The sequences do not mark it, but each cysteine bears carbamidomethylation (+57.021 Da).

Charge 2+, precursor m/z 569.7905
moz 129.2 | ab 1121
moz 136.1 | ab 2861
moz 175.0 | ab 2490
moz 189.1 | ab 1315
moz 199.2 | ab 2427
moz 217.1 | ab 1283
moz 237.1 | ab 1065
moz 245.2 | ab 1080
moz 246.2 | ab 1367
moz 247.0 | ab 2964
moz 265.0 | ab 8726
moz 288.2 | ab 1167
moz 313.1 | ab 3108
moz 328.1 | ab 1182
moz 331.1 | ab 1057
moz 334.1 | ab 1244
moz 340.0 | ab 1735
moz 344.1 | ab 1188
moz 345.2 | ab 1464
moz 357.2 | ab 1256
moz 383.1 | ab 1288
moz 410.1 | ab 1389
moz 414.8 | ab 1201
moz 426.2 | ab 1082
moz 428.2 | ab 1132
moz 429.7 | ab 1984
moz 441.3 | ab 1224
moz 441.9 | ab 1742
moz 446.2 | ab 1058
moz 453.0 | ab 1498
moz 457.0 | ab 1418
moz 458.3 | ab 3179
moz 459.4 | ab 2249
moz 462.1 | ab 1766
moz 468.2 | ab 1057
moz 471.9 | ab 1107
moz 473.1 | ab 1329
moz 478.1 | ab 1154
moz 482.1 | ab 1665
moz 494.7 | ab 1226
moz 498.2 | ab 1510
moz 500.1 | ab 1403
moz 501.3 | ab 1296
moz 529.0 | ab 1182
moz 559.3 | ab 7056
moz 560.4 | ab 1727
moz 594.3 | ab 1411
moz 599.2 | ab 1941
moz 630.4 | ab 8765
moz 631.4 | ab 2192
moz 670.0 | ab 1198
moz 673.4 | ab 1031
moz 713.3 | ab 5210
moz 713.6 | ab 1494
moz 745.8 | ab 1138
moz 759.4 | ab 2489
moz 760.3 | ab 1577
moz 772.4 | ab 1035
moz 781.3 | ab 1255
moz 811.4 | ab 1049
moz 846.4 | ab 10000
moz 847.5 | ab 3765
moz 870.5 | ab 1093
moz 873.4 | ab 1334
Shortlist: {"EYSEATIVAR": "99%"}
Elemental formula: C49H79N13O18
Intensity explained: 44%
Bonds covered: 8 of 9
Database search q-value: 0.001
Precursor neutral mass: 1137.566 Da
Order taken from the database: E1-Y2
Assignments: y_1 175.0, y_2 246.2, y_3 345.2, y_4 458.3, y_5 559.3, y_6 630.4, y_7 759.4, y_8 846.4, a_2 265.0, immonium Y 136.1, y_5 iso1 560.4, y_6 iso1 631.4, y_7 iso1 760.3, y_8 iso1 847.5

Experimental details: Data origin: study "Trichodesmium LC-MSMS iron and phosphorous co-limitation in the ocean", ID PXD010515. The sample was taken from Trichodesmium erythraeum IMS101. Sample conditions: strain: IMS101. The peptides come from proteins digested with trypsin. Data were collected on Orbitrap Fusion. Fragments were measured at unit resolution, so match them within 0.5 m/z.